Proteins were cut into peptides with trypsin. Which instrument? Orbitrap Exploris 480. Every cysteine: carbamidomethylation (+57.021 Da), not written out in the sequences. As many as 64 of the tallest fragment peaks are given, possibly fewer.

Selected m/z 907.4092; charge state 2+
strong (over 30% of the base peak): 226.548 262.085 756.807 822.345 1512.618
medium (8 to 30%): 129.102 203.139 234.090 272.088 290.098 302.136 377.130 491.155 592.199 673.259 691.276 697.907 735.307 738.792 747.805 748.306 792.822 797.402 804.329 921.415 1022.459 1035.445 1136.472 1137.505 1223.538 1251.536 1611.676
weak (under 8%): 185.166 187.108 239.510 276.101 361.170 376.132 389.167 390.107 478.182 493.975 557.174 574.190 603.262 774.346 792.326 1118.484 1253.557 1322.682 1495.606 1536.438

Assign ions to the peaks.
187.108,VS internal
203.139,y2
234.090,a2
262.085,b2
272.088,SSD-18 internal
290.098,SSD internal
302.136,SDV internal
376.132,b3
377.130,SSSD internal
389.167,SSDV internal
390.107,CND internal
491.155,b4
574.190,b5-18
592.199,b5
603.262,b11-18^2
673.259,b6-18
691.276,b6
747.805,b14-18^2
748.306,b14-17^2
756.807,b14^2
1035.445,b9
1118.484,b10-18
1136.472,b10
1223.538,b11
1495.606,b14-17
1512.618,b14
1611.676,b15

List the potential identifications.
TCNDTVSKETSSSDVIA
Estimated probability: 99%

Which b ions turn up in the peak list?
b2, b3, b4, b5, b6, b9, b10, b11, b14 and b15.

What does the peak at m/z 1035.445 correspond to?
The signal at m/z 1035.445 is annotated b9: the first 9 residues (TCNDTVSKE), charge 1+.

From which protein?
ABC-type dipeptide transport system, periplasmic component (Ferpe_1837, H9UEE5), residues 44 to 60.